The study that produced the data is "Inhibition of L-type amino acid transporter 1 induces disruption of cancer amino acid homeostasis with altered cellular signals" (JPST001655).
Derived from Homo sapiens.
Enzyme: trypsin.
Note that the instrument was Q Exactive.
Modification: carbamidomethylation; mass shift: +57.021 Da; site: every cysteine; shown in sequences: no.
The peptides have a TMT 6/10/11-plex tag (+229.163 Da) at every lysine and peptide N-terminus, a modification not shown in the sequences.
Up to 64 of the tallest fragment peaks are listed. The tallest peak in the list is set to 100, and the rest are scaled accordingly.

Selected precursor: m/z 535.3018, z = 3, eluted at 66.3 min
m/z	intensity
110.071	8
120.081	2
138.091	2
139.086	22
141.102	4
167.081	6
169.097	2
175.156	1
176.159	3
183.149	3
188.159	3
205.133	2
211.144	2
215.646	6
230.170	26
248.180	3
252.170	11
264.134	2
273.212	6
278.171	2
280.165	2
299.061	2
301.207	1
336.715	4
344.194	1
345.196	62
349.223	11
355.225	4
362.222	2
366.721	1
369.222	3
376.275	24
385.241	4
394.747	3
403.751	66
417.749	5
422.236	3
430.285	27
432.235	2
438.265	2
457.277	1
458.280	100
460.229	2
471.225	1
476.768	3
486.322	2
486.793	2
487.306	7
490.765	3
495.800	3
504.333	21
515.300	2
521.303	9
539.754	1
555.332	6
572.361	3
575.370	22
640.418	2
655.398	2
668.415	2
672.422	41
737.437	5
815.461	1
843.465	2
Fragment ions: 376.275 = y1, 504.333 = y2, 575.370 = y3, 672.422 = y4, 336.715 = y4^2+, 385.241 = y5^2+, 345.196 = b1, 458.280 = b2, 555.332 = b3, 668.415 = b4, 486.322 = y2-H2O, 487.306 = y2-NH3, 655.398 = y4-NH3, 460.229 = y6-NH3^2+, 737.437 = b5-H3PO4, 430.285 = a2, 640.418 = a4, 141.102 = int PA-CO, 169.097 = int PA, 183.149 = int IP-CO, 211.144 = int IP, 230.170 = intact tag
Peptide matches: {"DIPLS[+79.9663]PPAQK": "99%"}
Modifications: phosphorylation on S5 | Precursor mass error: +3.0 ppm | Bond coverage: 9 of 9 | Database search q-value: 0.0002 | Protein: Rho GTPase-activating protein 25 (ARHGAP25, P42331) | Residues: 358-367 | Species: Homo sapiens | Order not fixed by the main ion series: none